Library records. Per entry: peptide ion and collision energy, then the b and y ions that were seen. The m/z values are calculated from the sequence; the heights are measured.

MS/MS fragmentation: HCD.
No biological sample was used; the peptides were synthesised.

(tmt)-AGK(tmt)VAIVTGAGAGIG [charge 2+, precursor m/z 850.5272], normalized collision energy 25
246.145	2.0 = y3
301.207	3.0 = b1
374.203	3.0 = y5
445.241	2.0 = y6
502.262	4.0 = y7
549.376	18.0 = b7^2
599.900	14.0 = b8^2
603.310	6.0 = y8
628.411	12.0 = b9^2
663.929	31.0 = b10^2
692.440	38.0 = b11^2
702.378	3.0 = y9
715.487	1.0 = b3
727.958	64.0 = b12^2
756.469	100.0 = b13^2
813.011	72.0 = b14^2
814.555	4.0 = b4
885.592	4.0 = b5
998.676	8.0 = b6
1097.745	8.0 = b7
1198.792	4.0 = b8
1255.814	1.0 = b9
1326.851	3.0 = b10
1383.872	2.0 = b11

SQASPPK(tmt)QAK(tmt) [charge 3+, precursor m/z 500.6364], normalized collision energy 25
216.098	33.0 = b2
287.135	14.0 = b3
374.167	10.0 = b4
447.313	2.0 = y2
466.818	2.0 = y4^2
471.220	1.0 = b5
515.345	14.0 = y5^2
527.298	2.0 = b8^2
563.871	100.0 = y6^2
575.371	4.0 = y3
607.387	37.0 = y7^2
642.906	72.0 = y8^2

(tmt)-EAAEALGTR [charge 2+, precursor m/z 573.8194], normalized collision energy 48
175.119	100.0 = y1
276.167	6.0 = y2
333.188	11.0 = y3
359.213	62.0 = b1
430.250	35.0 = b2
446.272	9.0 = y4
501.287	44.0 = b3
517.309	27.0 = y5
630.330	88.0 = b4
646.352	5.0 = y6
701.367	48.0 = b5
717.389	4.0 = y7
788.426	17.0 = y8
814.451	4.0 = b6
871.472	3.0 = b7

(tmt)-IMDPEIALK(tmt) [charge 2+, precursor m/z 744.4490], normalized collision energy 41
343.254	42.0 = b1
376.276	48.0 = y1
474.295	21.0 = b2
489.360	24.0 = y2
560.397	27.0 = y3
589.322	100.0 = b3
673.481	15.0 = y4
686.374	2.0 = b4
802.524	3.0 = y5
815.417	22.0 = b5
899.576	46.0 = y6
928.501	9.0 = b6
999.538	9.0 = b7
1014.603	3.0 = y7
1112.622	3.0 = b8
1145.644	4.0 = y8

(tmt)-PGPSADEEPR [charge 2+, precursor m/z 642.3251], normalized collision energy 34
175.119	7.0 = y1
272.172	100.0 = y2
384.244	7.0 = b2
401.214	8.0 = y3
530.257	32.0 = y4
568.329	2.0 = b4
639.366	3.0 = b5
645.284	1.0 = y5
754.393	27.0 = b6
883.436	9.0 = b7
900.406	3.0 = y8
957.427	2.0 = y9
1012.478	32.0 = b8
1109.531	2.0 = b9

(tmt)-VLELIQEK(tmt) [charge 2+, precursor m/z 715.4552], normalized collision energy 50
329.239	88.0 = b1
376.276	30.0 = y1
442.323	48.0 = b2
505.318	10.0 = y2
571.365	100.0 = b3
633.377	8.0 = y3
684.449	23.0 = b4
746.461	4.0 = y4
797.533	3.0 = b5
859.545	1.0 = y5

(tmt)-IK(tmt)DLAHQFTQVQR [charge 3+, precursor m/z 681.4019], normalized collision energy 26
175.119	20.0 = y1
303.178	4.0 = y2
343.254	5.0 = b1
350.760	4.0 = b2^2
402.246	3.0 = y3
408.273	100.0 = b3^2
464.815	26.0 = b4^2
500.334	45.0 = b5^2
522.273	35.0 = y8^2
530.305	6.0 = y4
557.791	6.0 = y9^2
568.863	75.0 = b6^2
614.333	25.0 = y10^2
631.352	19.0 = y5
632.893	54.0 = b7^2
706.427	22.0 = b8^2
756.951	7.0 = b9^2
778.421	39.0 = y6
815.539	18.0 = b3
820.980	12.0 = b10^2
850.476	8.0 = y12^2
870.514	16.0 = b11^2
906.479	43.0 = y7
928.623	3.0 = b4
934.543	24.0 = b12^2
999.660	15.0 = b5
1043.538	18.0 = y8
1114.575	11.0 = y9
1136.719	4.0 = b6
1227.659	26.0 = y10

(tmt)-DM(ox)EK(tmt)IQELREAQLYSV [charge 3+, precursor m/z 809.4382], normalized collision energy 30
118.086	12.5 = y1
205.118	100.0 = y2
345.197	37.5 = b1
368.182	25.0 = y3
489.770	12.5 = b4^2
546.312	12.5 = b5^2
610.341	12.5 = b6^2
674.863	25.0 = b7^2
903.520	12.5 = y13^2
965.505	12.5 = y8
973.524	37.5 = b12^2
1030.067	50.0 = b13^2
1078.589	25.0 = y9
1111.598	25.0 = b14^2